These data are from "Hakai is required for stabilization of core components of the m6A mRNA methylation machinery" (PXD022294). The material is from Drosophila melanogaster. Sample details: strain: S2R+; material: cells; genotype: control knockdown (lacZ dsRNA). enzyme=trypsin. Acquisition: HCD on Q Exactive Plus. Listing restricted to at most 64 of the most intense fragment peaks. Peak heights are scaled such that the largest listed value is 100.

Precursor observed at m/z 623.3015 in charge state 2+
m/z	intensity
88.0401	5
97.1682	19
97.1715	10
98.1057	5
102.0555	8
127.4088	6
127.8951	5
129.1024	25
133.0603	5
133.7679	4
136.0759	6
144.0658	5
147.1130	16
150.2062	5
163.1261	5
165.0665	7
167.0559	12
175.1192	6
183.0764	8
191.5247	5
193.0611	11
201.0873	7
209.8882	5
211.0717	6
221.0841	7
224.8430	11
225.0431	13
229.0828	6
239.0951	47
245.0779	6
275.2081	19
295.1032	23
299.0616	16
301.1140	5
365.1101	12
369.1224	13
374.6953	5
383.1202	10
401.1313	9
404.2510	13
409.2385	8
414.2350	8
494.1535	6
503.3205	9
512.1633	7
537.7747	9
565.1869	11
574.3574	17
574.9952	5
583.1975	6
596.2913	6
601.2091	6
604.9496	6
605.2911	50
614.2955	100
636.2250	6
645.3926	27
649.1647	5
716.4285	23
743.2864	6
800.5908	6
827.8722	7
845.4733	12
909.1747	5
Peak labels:
88.0401 D immonium
102.0555 E immonium
129.1024 y1-H2O
144.0658 a1
147.1130 y1
201.0873 a2
211.0717 b2-H2O
229.0828 b2
245.0779 internal-DE
275.2081 y2
383.1202 b4-H2O
401.1313 b4
404.2510 y3
414.2350 y8-H2O++
503.3205 y4
512.1633 b5-H2O
537.7747 y11++
574.3574 y5
583.1975 b6-H2O
601.2091 b6
614.2955 p-H2O++
645.3926 y6
716.4285 y7
743.2864 b8
845.4733 y8
Top candidate: (+42.01)-EGGDEAAAVEKK
Confidence in the match: 80%
Not ruled out: none
Precursor neutral mass: 1244.588 Da